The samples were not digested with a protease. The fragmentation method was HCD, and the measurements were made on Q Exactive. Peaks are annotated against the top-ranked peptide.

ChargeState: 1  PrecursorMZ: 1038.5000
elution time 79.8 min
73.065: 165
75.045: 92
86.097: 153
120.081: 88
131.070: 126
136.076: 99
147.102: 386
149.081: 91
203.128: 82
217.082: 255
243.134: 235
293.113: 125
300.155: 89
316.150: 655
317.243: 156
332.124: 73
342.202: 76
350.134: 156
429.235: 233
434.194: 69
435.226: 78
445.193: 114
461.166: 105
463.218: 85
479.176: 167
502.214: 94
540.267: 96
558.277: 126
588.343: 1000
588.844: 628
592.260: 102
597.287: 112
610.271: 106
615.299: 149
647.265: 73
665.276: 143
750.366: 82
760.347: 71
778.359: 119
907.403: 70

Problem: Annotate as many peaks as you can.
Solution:
b3	316.150
b2	217.082
y2-H2O	243.134
b4	429.235
int. EGYE	479.176
int. EGY	350.134
imm(L/I)	86.097
b6	615.299
b5	558.277
b7	778.359
b6-H2O	597.287
y5	610.271
y5-H2O	592.260
imm(Y)	136.076
b5-H2O	540.267
int. IEG	300.155
y4-H2O	463.218
a7	750.366
int. EVI	342.202
int. EGY-H2O	332.124
b7-H2O	760.347
b8	907.403

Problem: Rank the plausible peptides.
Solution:
#1 SEVIEGYEI (almost certain)